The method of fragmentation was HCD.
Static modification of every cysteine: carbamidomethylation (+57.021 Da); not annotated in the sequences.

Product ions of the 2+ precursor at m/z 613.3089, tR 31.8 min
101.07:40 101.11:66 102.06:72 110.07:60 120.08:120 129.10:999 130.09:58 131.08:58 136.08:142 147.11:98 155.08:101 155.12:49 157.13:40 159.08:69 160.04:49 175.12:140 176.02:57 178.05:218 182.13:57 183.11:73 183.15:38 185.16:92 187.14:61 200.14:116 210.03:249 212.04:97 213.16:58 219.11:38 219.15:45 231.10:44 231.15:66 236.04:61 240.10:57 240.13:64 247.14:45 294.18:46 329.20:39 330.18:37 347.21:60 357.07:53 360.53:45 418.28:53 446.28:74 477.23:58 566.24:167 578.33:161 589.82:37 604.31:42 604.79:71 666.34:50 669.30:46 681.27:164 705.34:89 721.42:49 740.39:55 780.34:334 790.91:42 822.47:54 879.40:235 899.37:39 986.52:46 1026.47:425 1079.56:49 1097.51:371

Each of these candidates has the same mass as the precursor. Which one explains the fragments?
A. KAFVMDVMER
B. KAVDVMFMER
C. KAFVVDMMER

KAFVVDMMER, option C.

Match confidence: very high
Fragment assignments: 101.11 is a1+ | 102.06 is E immonium | 120.08 is F immonium | 175.12 is y1+ | 182.13 is b2-H2O+ | 183.11 is b2-NH3+ | 200.14 is b2+ | 329.20 is b3-H2O+ | 330.18 is b3-NH3+ | 347.21 is b3+ | 418.28 is a4+ | 446.28 is b4+ | 566.24 is y4+ | 604.31 is precursor-H2O++ | 604.79 is precursor-NH3++ | 681.27 is y5+ | 780.34 is y6+ | 879.40 is y7+ | 1026.47 is y8+ | 1097.51 is y9+